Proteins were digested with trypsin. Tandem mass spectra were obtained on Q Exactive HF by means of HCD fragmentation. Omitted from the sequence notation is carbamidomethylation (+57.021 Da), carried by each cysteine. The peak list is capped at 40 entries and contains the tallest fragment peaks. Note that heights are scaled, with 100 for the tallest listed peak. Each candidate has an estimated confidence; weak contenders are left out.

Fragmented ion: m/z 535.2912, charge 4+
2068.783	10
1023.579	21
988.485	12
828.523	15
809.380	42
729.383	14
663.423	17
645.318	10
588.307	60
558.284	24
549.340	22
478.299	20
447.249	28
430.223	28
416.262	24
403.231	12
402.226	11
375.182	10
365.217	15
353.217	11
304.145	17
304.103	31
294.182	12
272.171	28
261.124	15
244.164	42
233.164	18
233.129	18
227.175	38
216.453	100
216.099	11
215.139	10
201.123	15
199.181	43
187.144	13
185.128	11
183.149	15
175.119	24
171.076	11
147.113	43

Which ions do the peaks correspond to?
y1 147.11, y2 294.18, y3 365.22, a3 402.23, int(ALAF) 403.23, b3 430.22, y4 478.30, y5 549.34, b4 558.28, b5 645.32, y9 1023.58

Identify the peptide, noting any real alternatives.
RCLQSQDVKPYTLALAFK
Estimated confidence: 99%

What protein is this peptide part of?
5-formyltetrahydrofolate cyclo-ligase (MTHFS, Q1RMT3), residues 160 to 177.

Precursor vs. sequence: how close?
Taking 535.2911 as the calculated m/z, the error equals +0.1 ppm.

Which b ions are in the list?
b3, b4 and b5.